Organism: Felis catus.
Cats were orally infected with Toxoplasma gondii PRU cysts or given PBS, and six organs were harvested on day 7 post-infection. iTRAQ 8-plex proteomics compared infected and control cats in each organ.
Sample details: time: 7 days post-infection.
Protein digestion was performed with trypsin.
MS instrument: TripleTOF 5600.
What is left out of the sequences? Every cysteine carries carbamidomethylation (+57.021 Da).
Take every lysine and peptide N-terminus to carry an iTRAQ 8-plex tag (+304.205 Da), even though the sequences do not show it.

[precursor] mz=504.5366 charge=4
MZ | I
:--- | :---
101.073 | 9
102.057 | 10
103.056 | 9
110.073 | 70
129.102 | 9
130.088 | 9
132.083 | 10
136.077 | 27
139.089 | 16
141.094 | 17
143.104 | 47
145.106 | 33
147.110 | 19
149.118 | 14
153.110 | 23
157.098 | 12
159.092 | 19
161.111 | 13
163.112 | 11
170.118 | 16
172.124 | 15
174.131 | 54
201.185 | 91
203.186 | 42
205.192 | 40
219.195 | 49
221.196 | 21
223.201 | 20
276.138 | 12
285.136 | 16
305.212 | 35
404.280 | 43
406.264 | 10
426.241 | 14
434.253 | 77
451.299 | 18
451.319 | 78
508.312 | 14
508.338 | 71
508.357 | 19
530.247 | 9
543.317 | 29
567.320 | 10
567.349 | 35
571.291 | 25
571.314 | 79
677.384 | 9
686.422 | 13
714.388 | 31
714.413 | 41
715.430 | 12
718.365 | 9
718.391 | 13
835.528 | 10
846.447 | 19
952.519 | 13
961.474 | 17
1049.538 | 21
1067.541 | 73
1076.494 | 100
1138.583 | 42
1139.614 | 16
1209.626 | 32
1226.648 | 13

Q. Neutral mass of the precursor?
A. M = (m/z − 1.00728) × 4 = 2014.117 Da.

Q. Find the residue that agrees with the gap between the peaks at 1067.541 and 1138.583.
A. The observed gap, 71.042, agrees with the residue mass of alanine (A), 71.037.

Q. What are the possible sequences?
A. VYFHTDAAQAVGK (very high, 99%)

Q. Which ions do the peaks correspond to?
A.
- 110.073: H immonium
- 136.077: Y immonium
- 305.212: whole tag
- 404.280: b1
- 426.241: b4++
- 451.319: y1
- 508.338: y2
- 567.349: b2
- 686.422: a3
- 714.413: b3
- 952.519: b5
- 1049.538: b6-H2O
- 1067.541: b6
- 1138.583: b7
- 1209.626: b8

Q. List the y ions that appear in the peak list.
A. y1 and y2.